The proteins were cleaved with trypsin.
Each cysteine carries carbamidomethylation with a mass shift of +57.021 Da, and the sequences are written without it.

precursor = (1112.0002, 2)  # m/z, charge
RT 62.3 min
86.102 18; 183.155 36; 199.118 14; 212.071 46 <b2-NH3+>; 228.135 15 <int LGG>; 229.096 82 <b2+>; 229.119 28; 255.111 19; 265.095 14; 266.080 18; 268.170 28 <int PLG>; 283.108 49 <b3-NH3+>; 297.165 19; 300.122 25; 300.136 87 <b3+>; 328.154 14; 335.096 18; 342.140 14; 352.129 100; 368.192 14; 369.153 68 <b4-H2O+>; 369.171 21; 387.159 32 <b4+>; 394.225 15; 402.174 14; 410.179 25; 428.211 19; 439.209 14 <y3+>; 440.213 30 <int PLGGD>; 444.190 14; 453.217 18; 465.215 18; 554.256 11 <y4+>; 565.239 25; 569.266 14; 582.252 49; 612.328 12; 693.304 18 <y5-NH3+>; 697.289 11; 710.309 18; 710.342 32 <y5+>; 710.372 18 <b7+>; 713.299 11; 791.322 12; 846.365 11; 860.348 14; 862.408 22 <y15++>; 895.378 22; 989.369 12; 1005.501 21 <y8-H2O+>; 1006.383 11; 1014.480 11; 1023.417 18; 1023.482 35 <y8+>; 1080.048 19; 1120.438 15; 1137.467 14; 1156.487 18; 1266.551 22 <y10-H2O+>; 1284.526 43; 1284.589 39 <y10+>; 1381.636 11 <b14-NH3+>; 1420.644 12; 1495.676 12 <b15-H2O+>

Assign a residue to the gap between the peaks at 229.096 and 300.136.
It works out to 71.040, which fits alanine (A) (residue mass 71.037).

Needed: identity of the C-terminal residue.
The residue is lysine (K).

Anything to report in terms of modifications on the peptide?
No modification to report.

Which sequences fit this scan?
NNASLPLGGDFNPTDRDYEK (prob. 99%)

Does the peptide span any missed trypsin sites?
The peptide has 1, after R16.

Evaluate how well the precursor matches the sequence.
Error -17.2 ppm vs. calculated m/z 1112.0193.

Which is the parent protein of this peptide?
Hydantoinase B/oxoprolinase family protein (HG562_03450, A0AAE7TSL7, Helicobacter pylori), residues 560 to 579 (shared; other genes: 25).